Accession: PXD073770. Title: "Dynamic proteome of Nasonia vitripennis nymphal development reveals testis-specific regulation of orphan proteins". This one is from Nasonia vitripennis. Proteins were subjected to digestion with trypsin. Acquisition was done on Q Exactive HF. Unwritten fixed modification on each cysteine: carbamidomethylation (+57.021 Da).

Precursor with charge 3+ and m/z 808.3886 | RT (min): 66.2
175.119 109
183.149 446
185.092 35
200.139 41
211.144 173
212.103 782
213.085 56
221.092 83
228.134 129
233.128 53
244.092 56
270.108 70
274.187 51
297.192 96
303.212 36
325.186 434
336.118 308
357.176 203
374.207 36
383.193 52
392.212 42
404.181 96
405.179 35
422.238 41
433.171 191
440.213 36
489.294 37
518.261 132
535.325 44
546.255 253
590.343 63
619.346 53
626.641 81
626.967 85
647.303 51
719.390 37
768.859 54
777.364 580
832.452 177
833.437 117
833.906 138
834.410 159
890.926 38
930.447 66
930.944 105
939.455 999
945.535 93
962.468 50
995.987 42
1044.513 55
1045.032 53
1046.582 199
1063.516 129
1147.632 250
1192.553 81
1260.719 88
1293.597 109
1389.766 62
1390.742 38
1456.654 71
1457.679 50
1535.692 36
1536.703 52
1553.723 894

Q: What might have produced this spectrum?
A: YGDPIPNIPYTETENETWKR
Confidence in the match: 99%
Competing matches: none in contention

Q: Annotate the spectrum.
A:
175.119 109 y1
183.149 446 internal PI-CO
185.092 35 internal DP-CO
200.139 41 internal NI-CO
211.144 173 internal PI
212.103 782 internal PN
213.085 56 internal DP
221.092 83 b2
228.134 129 internal NI
233.128 53 unknown
244.092 56 internal EN
270.108 70 internal GDP
274.187 51 unknown
297.192 96 unknown
303.212 36 y2
325.186 434 internal IPN
336.118 308 b3
357.176 203 unknown
374.207 36 internal IPY
383.193 52 internal GDPI
392.212 42 unknown
404.181 96 unknown
405.179 35 a4
422.238 41 internal PIPN
433.171 191 b4
440.213 36 unknown
489.294 37 y3
518.261 132 a5
535.325 44 internal PIPNI
546.255 253 b5
590.343 63 y4
619.346 53 unknown
626.641 81 unknown
626.967 85 unknown
647.303 51 y10^2+
719.390 37 y5
768.859 54 y12-NH3^2+
777.364 580 y12^2+
832.452 177 unknown
833.437 117 unknown
833.906 138 y13^2+
834.410 159 y13^2+ iso1
890.926 38 y14^2+
930.447 66 y15-H2O^2+
930.944 105 y15-NH3^2+
939.455 999 y15^2+
945.535 93 unknown
962.468 50 y7
995.987 42 y16^2+
1044.513 55 y17^2+
1045.032 53 unknown
1046.582 199 unknown
1063.516 129 y8
1147.632 250 unknown
1192.553 81 y9
1260.719 88 unknown
1293.597 109 y10
1389.766 62 unknown
1390.742 38 unknown
1456.654 71 y11
1457.679 50 unknown
1535.692 36 unknown
1536.703 52 y12-NH3
1553.723 894 y12